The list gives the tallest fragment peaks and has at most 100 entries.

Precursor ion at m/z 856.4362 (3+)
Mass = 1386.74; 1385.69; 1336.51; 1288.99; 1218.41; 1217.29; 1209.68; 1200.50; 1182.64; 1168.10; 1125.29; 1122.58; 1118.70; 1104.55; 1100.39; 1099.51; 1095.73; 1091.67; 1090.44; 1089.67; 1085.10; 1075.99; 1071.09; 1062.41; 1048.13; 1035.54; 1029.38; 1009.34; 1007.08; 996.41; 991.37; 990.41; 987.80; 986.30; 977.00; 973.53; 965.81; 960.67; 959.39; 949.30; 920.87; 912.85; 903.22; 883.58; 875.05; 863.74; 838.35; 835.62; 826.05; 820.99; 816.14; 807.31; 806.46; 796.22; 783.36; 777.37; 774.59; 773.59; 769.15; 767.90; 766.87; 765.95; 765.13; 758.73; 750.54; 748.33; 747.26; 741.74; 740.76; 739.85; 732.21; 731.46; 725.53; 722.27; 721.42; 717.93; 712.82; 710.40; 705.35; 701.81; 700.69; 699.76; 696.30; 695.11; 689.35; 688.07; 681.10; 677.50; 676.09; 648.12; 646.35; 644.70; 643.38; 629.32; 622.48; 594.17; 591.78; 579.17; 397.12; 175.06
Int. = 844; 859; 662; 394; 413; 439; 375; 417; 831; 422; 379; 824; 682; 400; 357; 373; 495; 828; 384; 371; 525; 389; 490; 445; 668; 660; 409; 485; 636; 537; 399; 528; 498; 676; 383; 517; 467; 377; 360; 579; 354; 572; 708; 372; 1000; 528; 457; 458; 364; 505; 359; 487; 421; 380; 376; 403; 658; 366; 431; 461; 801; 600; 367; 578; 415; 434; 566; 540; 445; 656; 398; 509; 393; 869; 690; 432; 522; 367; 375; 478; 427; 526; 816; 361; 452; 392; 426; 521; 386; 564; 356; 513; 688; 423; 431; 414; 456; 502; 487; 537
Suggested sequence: no peptide assigned

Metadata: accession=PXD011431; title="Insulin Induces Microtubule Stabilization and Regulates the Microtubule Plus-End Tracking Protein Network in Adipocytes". Species in the dataset: Rattus norvegicus and Mus musculus. Expect fragment mass errors of up to 0.5 m/z.